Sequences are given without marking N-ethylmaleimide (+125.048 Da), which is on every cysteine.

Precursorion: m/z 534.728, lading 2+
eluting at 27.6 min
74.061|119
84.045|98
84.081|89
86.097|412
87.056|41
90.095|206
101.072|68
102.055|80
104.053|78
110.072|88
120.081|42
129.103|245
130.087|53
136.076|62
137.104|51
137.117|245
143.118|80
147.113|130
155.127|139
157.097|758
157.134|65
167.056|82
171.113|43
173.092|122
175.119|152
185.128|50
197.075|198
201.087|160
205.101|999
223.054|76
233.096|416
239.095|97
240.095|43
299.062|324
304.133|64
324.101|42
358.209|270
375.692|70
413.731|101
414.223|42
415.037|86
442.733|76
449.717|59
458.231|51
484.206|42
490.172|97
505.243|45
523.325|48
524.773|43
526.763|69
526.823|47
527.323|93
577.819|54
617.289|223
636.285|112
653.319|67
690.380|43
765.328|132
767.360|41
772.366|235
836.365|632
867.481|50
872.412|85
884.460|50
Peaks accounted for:
a_1 74.061
E-H2O immonium 84.045
K-NH3 immonium 84.081
N immonium 87.056
E immonium 102.055
M immonium 104.053
y_1-H2O 129.103
y_1-NH3 130.087
y_1 147.113
a_2 205.101
b_2 233.096
b_3 304.133
y_3 358.209
y_8²⁺ 484.206
y_4 505.243
y_5 636.285
y_6 765.328
y_7-CH4SO 772.366
y_7 836.365
Top candidate: TMAEMM[Oxidation]PNK
Chance of being right: 80%
Next best: TMAEM[Oxidation]MPNK (5%)
Same sequence; the site is what is uncertain.
Protein: Terminal uridylyltransferase Tailor (Tailor, Q9VI58)
Protein positions: 55-63
Species: Drosophila melanogaster
Measured neutral mass: 1067.441 Da

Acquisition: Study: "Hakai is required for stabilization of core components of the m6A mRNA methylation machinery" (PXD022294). The sample was prepared from Drosophila melanogaster. Experimental condition: strain: S2R+; material: cells; silac mix: Hakai knockdown (heavy) vs lacZ control knockdown (light), forward. Proteolysis: trypsin. Which instrument and fragmentation? Q Exactive Plus and HCD.